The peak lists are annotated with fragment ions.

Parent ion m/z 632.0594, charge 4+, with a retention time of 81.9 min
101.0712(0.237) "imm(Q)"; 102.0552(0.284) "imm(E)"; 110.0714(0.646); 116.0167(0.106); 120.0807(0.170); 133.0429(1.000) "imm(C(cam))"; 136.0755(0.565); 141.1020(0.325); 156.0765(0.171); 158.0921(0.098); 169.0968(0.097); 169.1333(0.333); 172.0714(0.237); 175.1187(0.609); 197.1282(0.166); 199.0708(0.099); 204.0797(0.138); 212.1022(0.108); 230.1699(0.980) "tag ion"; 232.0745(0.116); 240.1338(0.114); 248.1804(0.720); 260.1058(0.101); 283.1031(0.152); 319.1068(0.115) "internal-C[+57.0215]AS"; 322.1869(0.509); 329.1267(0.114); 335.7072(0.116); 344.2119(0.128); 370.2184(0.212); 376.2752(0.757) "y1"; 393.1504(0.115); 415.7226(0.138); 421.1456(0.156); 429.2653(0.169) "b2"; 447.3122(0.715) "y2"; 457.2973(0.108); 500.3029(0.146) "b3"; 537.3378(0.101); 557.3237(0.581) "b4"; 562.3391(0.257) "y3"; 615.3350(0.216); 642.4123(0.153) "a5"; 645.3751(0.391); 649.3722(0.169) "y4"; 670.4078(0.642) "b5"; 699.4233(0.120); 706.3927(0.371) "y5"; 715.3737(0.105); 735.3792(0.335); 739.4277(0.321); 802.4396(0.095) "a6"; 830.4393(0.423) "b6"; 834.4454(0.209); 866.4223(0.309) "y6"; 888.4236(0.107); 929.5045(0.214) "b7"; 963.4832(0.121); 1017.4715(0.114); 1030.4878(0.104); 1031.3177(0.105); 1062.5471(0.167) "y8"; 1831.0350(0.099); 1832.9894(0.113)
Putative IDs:
1. [+229.1629]-AQAGLC[+57.0215]VC[+57.0215]ASSEPVC[+57.0215]GSDAK[+229.1629] (firm)
Modified residues: a TMT 6/10/11-plex tag on the N-terminus, carbamidomethylation on C6, carbamidomethylation on C8, carbamidomethylation on C15 and a TMT 6/10/11-plex tag on K20
Molecular formula: C97[13C]8H175N27[15N]2O36S3
Calculated mass: 2524.2126 Da
Cleavages seen: 13 of 19
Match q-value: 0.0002
Stretches of unproven order: A1-Q2, C8-E12, P13-V14

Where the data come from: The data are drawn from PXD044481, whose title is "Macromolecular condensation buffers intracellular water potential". Biological source: Mus musculus. Sample conditions: material: primary lung fibroblasts; tmt channels: control, hypoosmotic, hyperosmotic, low temperature, high temperature (duplicates) mixed in one run. Peptides were produced with trypsin as the protease. Peptides were fragmented with HCD and the spectra were recorded on Q Exactive.